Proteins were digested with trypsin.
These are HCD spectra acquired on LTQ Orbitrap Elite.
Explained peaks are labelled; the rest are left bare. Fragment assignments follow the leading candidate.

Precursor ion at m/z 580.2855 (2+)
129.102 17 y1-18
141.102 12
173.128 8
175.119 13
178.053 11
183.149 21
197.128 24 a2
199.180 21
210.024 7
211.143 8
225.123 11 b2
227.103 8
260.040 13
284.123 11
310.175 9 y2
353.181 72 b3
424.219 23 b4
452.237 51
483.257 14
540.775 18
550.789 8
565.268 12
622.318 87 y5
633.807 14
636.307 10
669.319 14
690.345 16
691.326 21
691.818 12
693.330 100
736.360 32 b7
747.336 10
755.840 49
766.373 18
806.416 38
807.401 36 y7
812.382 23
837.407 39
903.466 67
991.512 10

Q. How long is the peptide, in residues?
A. 10 residues.

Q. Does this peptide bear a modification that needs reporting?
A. Yes (cyclisation to pyroglutamate on the N-terminus).

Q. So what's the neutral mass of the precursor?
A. With 1.00728 as the proton mass, (m/z − 1.00728) × 2 = 1158.556 Da.

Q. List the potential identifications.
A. (pyro)-QIQANPTNYK
Confidence: highly likely
Other candidates: none in contention

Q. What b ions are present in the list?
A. b2, b3, b4 and b7.

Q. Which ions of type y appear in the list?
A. y2, y5 and y7.

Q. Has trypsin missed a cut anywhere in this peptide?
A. None were missed.